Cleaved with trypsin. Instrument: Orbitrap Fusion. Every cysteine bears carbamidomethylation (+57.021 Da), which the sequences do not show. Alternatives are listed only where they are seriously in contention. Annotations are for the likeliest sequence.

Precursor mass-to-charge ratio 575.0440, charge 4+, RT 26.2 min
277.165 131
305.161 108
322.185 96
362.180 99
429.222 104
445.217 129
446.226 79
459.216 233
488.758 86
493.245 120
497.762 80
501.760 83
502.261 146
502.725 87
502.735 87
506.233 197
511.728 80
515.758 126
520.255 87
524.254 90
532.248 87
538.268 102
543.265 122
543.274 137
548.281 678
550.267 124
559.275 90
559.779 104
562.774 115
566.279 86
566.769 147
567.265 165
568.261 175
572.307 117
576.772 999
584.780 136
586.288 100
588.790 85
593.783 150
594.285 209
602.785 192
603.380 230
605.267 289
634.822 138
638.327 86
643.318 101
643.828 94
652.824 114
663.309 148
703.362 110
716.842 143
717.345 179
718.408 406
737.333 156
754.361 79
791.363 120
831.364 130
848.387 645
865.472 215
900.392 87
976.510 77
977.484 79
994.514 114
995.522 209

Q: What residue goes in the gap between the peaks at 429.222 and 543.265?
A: The residue matching the gap of 114.043 is asparagine (N), residue mass 114.043.

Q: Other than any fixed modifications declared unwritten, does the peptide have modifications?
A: None to report.

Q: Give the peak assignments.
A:
- 603.380: y5
- 718.408: y6
- 865.472: y7
- 994.514: y8
- 497.762: y8(2+)
- 429.222: b3
- 543.265: b4
- 754.361: b6
- 459.216: b7(2+)
- 515.758: b8(2+)
- 559.275: b9(2+)
- 602.785: b10(2+)
- 716.842: b12(2+)
- 976.510: y8-H2O
- 977.484: y8-NH3
- 488.758: y8-H2O(2+)
- 737.333: b6-NH3
- 900.392: b7-NH3
- 550.267: b9-H2O(2+)
- 593.783: b10-H2O(2+)
- 643.318: b11-H2O(2+)
- 559.779: b9(2+)+i
- 594.285: b10-H2O(2+)+i
- 717.345: b12(2+)+i

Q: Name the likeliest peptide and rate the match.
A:
#1 YKHNPNYLSSVEFDTNKLK, 99%

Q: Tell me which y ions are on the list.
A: y5, y6, y7 and y8.

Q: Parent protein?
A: Glycerol-3-phosphate dehydrogenase (gpsA, A0A1G5CGL1, Flavobacterium anhuiense), residues 46 to 64.